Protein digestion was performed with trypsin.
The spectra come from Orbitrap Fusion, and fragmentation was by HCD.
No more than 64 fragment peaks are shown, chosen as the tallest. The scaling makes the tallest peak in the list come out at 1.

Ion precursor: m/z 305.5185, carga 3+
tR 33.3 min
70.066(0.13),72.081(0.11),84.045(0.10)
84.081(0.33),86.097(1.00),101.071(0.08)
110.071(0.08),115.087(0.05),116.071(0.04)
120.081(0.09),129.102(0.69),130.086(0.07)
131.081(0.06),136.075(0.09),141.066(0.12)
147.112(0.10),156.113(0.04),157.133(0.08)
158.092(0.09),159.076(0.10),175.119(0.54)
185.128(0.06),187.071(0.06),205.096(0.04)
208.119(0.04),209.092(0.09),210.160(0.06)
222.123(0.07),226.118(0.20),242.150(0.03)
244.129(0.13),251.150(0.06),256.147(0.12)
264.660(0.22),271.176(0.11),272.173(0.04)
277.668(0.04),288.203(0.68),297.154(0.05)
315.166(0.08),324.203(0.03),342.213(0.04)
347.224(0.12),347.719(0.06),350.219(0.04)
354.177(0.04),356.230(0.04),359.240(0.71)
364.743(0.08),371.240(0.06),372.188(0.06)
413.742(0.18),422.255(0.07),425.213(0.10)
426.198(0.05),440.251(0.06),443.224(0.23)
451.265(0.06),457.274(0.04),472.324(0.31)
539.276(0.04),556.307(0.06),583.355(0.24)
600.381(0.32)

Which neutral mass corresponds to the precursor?
The expression (m/z − 1.00728) × 3 evaluates to 913.534 Da.

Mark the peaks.
84.045 (immonium Q-NH3) | 84.081 (immonium K-NH3) | 86.097 (immonium L/I) | 101.071 (immonium Q) | 157.133 (int. LA-CO) | 158.092 (y1-NH3) | 159.076 (a2) | 175.119 (y1) | 185.128 (int. LA) | 187.071 (b2) | 242.150 (int. QL) | 244.129 (int. DK) | 271.176 (y2-NH3) | 288.203 (y2) | 297.154 (b3-H2O) | 315.166 (b3) | 342.213 (y3-NH3) | 356.230 (y6-NH3 2+) | 359.240 (y3) | 364.743 (y6 2+) | 372.188 (int. DKQ) | 413.742 (y7-NH3 2+) | 422.255 (y7 2+) | 425.213 (b4-H2O) | 426.198 (b4-NH3) | 443.224 (b4) | 472.324 (y4) | 539.276 (b5-NH3) | 556.307 (b5) | 583.355 (y5-NH3) | 600.381 (y5)

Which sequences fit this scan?
- ADKQLALR [99%]

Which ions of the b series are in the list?
b2, b3, b4 and b5.

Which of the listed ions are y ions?
y1, y2, y3, y4, y5, y6 and y7.